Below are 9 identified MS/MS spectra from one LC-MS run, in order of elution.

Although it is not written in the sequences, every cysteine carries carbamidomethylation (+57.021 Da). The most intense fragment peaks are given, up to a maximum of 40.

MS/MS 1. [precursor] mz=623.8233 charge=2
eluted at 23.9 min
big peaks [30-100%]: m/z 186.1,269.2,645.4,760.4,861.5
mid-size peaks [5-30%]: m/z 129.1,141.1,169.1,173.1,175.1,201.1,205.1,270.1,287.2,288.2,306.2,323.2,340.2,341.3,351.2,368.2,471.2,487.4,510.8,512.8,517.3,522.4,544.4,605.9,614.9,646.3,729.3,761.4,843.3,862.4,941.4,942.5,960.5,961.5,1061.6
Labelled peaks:
| m/z | ion |
|---|---|
| 175.1 | y1 +R |
| 288.2 | y2 +I |
| 544.4 | y5 +GAQ |
| 645.4 | y6 +T |
| 323.2 | y6++ |
| 760.4 | y7 +D |
| 861.5 | y8 +T |
| 960.5 | y9 +V |
| 1061.6 | y10 +T |
| 186.1 | b2 +GQ |
| 287.2 | b3 +T |
| 843.3 | y8-H2O |
| 522.4 | y10-H2O++ |
| 169.1 | b2-NH3 |
| 269.2 | b3-H2O |
| 368.2 | b4-H2O |
| 941.4 | b10-H2O |
| 487.4 | y4 or b5 |
| 614.9 | precursor-H2O++ |
| 646.3 | y6 iso1 |
| 761.4 | y7 iso1 |
| 862.4 | y8 iso1 |
| 961.5 | y9 iso1 |
Proposed peptide: GQTVTDTGAQIR [99%]
Share of listed intensity explained: 75% | Neutral mass: 1245.632 Da | Residues whose order the peaks leave open: G1-Q2, G8-Q10

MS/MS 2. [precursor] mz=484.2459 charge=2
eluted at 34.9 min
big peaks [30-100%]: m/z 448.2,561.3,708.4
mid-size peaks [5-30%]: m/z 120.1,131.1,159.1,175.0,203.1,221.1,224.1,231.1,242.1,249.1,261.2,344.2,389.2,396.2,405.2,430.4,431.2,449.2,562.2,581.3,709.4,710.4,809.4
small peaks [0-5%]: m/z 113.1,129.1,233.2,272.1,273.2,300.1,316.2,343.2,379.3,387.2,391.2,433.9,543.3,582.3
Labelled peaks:
| m/z | ion |
|---|---|
| 175.0 | y1 +R |
| 391.2 | y3 +TD |
| 448.2 | y4 +G |
| 561.3 | y5 +L |
| 708.4 | y6 +F |
| 809.4 | y7 +T |
| 405.2 | y7++ |
| 159.1 | b2 +AS |
| 273.2 | y2-NH3 |
| 543.3 | y5-H2O |
| 396.2 | y7-H2O++ |
| 242.1 | b3-H2O |
| 389.2 | b4-H2O |
| 131.1 | a2 |
| 379.3 | a4 |
| 120.1 | immonium F |
| 449.2 | y4 iso1 |
| 562.2 | y5 iso1 |
| 709.4 | y6 iso1 |
Proposed peptide: ASTFLGTDR [99%]
Share of listed intensity explained: 72% | Neutral mass: 966.477 Da | Residues whose order the peaks leave open: A1-S2, T7-D8

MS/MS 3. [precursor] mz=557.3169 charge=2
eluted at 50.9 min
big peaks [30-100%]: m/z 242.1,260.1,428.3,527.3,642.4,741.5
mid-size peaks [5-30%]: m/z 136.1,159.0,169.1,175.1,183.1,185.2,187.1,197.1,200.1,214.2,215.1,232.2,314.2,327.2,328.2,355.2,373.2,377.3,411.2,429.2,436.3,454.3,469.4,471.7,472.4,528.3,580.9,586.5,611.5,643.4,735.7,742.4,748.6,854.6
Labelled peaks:
| m/z | ion |
|---|---|
| 175.1 | y1 +R |
| 428.3 | y4 +PVG |
| 527.3 | y5 +V |
| 642.4 | y6 +D |
| 741.5 | y7 +V |
| 854.6 | y8 +I |
| 159.0 | b2 +TG |
| 260.1 | b3 +T |
| 373.2 | b4 +I |
| 472.4 | b5 +V |
| 214.2 | y2-H2O |
| 215.1 | y2-NH3 |
| 314.2 | y3-NH3 |
| 411.2 | y4-NH3 |
| 469.4 | y9-H2O++ |
| 242.1 | b3-H2O |
| 355.2 | b4-H2O |
| 454.3 | b5-H2O |
| 232.2 | y2 or a3 |
| 429.2 | y4 iso1 |
| 528.3 | y5 iso1 |
| 643.4 | y6 iso1 |
| 742.4 | y7 iso1 |
Proposed peptide: TGTIVDVPVGR [99%]
Share of listed intensity explained: 77% | Neutral mass: 1112.619 Da | Residues whose order the peaks leave open: T1-G2, P8-G10

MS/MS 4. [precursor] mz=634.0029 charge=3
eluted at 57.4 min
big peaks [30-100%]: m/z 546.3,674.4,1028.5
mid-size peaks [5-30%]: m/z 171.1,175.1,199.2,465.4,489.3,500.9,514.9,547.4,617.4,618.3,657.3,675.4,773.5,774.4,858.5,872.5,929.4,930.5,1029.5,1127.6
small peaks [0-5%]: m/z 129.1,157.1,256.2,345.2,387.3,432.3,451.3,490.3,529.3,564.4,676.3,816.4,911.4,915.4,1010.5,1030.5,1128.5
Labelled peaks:
| m/z | ion |
|---|---|
| 175.1 | y1 +R |
| 345.2 | y3 +GL |
| 432.3 | y4 +S |
| 489.3 | y5 +G |
| 546.3 | y6 +G |
| 617.4 | y7 +A |
| 674.4 | y8 +G |
| 773.5 | y9 +V |
| 387.3 | y9++ |
| 872.5 | y10 +V |
| 858.5 | b7 |
| 929.4 | b8 +A |
| 465.4 | b8++ |
| 1028.5 | b9 +V |
| 514.9 | b9++ |
| 1127.6 | b10 +V |
| 564.4 | b10++ |
| 157.1 | y1-H2O |
| 529.3 | y6-NH3 |
| 657.3 | y8-NH3 |
| 911.4 | b8-H2O |
| 1010.5 | b9-H2O |
| 199.2 | a2 |
| 451.3 | a4 |
| 490.3 | y5 iso1 |
| 547.4 | y6 iso1 |
| 618.3 | y7 iso1 |
| 675.4 | y8 iso1 |
| 774.4 | y9 iso1 |
| 930.5 | b8 iso1 |
| 1029.5 | b9 iso1 |
| 1128.5 | b10 iso1 |
Proposed peptide: IIDHTYDAVVVGAGGSGLR [99%]
Share of listed intensity explained: 93% | Neutral mass: 1898.987 Da | Residues whose order the peaks leave open: I1-D7, G17-L18

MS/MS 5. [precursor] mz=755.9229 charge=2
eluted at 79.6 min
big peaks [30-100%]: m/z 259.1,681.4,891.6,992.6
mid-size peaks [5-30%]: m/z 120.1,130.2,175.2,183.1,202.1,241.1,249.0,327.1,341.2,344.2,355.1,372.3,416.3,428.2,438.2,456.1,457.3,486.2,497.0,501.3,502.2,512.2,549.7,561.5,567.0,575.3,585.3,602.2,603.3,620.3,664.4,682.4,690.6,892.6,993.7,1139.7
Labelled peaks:
| m/z | ion |
|---|---|
| 175.2 | y1 +R |
| 416.3 | y3 +QL |
| 681.4 | y6 +PPA |
| 891.6 | y8 +PI |
| 992.6 | y9 +T |
| 497.0 | y9++ |
| 1139.7 | y10 +F |
| 202.1 | b2 +NS |
| 259.1 | b3 +G |
| 372.3 | b4 +L |
| 620.3 | b6 +FT |
| 664.4 | y6-NH3 |
| 241.1 | b3-H2O |
| 355.1 | b4-NH3 |
| 501.3 | b5-H2O |
| 502.2 | b5-NH3 |
| 602.2 | b6-H2O |
| 344.2 | a4 |
| 120.1 | immonium F |
| 682.4 | y6 iso1 |
| 892.6 | y8 iso1 |
| 993.7 | y9 iso1 |
Proposed peptide: NSGLFTPIPPAQLR [99%]
Share of listed intensity explained: 80% | Neutral mass: 1509.831 Da | Residues whose order the peaks leave open: N1-S2, P7-I8, P9-A11, Q12-L13

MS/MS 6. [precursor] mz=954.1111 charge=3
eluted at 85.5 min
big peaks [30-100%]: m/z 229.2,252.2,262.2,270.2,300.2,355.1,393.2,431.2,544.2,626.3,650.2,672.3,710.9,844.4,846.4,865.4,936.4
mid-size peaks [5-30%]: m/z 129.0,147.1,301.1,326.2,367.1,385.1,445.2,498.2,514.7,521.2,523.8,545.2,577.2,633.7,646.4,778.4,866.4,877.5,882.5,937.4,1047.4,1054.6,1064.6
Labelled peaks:
| m/z | ion |
|---|---|
| 147.1 | y1 +K |
| 262.2 | y2 +D |
| 393.2 | y3 +M |
| 521.2 | y4 +Q |
| 650.2 | y5 +E |
| 778.4 | y6 +Q |
| 865.4 | y7 +S |
| 936.4 | y8 +A |
| 1064.6 | y9 +Q |
| 646.4 | y12++ +VGA |
| 846.4 | y16++ |
| 229.2 | b2 +VE |
| 300.2 | b3 +A |
| 431.2 | b4 +M |
| 544.2 | b5 +I |
| 672.3 | b6 +Q |
| 844.4 | b8 +GD |
| 1054.6 | b10 +PL |
| 129.0 | y1-H2O |
| 1047.4 | y9-NH3 |
| 710.9 | b14-H2O++ |
| 545.2 | b5 iso1 |
| 866.4 | y7 iso1 |
| 937.4 | y8 iso1 |
Proposed peptide: VEAMIQGDPLDPATMVGAQASQEQMDK [99%]
Share of listed intensity explained: 68% | Neutral mass: 2859.311 Da | Residues whose order the peaks leave open: V1-E2, G7-D8, P9-L10, P12-M15, V16-A18

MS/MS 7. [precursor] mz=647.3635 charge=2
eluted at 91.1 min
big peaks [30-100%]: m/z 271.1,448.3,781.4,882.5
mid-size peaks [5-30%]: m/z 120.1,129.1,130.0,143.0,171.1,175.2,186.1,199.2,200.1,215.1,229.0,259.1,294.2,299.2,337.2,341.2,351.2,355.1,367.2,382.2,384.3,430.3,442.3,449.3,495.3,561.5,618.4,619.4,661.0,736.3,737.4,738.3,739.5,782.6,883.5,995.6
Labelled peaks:
| m/z | ion |
|---|---|
| 294.2 | y2 +FK |
| 351.2 | y3 +G |
| 448.3 | y4 +P |
| 561.5 | y5 +I |
| 618.4 | y6 +G |
| 781.4 | y7 +Y |
| 882.5 | y8 +T |
| 995.6 | y9 +L |
| 129.1 | b2 +AG |
| 186.1 | b3 +G |
| 299.2 | b4 +L |
| 430.3 | y4-H2O |
| 495.3 | b6-H2O |
| 271.1 | a4 |
| 384.3 | a5 |
| 120.1 | immonium F |
| 449.3 | y4 iso1 |
| 619.4 | y6 iso1 |
| 883.5 | y8 iso1 |
Proposed peptide: AGGLLTYGIPGFK [99%]
Share of listed intensity explained: 69% | Neutral mass: 1292.712 Da | Residues whose order the peaks leave open: A1-G2, F12-K13

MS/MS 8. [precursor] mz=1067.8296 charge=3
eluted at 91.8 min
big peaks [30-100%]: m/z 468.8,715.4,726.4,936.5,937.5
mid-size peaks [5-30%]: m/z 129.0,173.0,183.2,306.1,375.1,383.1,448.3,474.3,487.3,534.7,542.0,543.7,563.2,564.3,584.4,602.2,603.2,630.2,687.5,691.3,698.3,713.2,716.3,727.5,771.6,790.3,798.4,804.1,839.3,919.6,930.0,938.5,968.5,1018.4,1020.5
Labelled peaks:
| m/z | ion |
|---|---|
| 306.1 | y2 +MR |
| 448.3 | y4 +AA |
| 563.2 | y5 +D |
| 726.4 | y6 +Y |
| 839.3 | y7 +I |
| 936.5 | y8 +P |
| 468.8 | y8++ |
| 715.4 | b6 |
| 968.5 | b9 +PGV |
| 1018.4 | b19++ |
| 698.3 | b6-NH3 |
| 716.3 | b6 iso1 |
| 727.5 | y6 iso1 |
| 937.5 | y8 iso1 |
Proposed peptide: IKNEMVPGVEGGMTQYDGEVMPIYDAAMR [90%]
Share of listed intensity explained: 58% | Neutral mass: 3200.467 Da | Residues whose order the peaks leave open: I1-V6, P7-V9, E10-E19, V20-M21, M28-R29

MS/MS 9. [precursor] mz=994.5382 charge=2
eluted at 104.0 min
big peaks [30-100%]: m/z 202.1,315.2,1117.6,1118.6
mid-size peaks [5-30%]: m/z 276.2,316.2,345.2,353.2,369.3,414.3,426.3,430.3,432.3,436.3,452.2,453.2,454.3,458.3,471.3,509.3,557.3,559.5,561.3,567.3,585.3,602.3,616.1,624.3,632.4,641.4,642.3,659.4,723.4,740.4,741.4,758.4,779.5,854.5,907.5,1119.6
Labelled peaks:
| m/z | ion |
|---|---|
| 276.2 | y2 +TR |
| 432.3 | y4 +GV |
| 561.3 | y5 +E |
| 632.4 | y6 +A |
| 779.5 | y7 +F |
| 907.5 | y8 +Q |
| 1117.6 | y10 +PL |
| 559.5 | y10++ |
| 616.1 | y11++ +L |
| 202.1 | b2 +SN |
| 315.2 | b3 +L |
| 414.3 | b4 +V |
| 471.3 | b5 +G |
| 602.3 | b6 +M |
| 659.4 | b7 +G |
| 758.4 | b8 +V |
| 453.2 | b5-H2O |
| 454.3 | b5-NH3 |
| 585.3 | b6-NH3 |
| 641.4 | b7-H2O |
| 642.3 | b7-NH3 |
| 740.4 | b8-H2O |
| 741.4 | b8-NH3 |
| 854.5 | b9-NH3 |
| 1118.6 | y10 iso1 |
Proposed peptide: SNLVGMGVLPLQFAEGVTR [99%]
Share of listed intensity explained: 76% | Neutral mass: 1987.062 Da | Residues whose order the peaks leave open: S1-N2, P10-L11, G16-V17, T18-R19

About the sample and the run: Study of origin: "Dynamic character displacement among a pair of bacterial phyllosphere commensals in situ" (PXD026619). The study covers Rhizobium sp. Leaf68 and Sphingomonas sp. Leaf257. The enzyme used for digestion was trypsin. The measurements used Orbitrap Fusion as the mass spectrometer and HCD for fragmentation. MS2 resolution: low (0.5 m/z tolerance).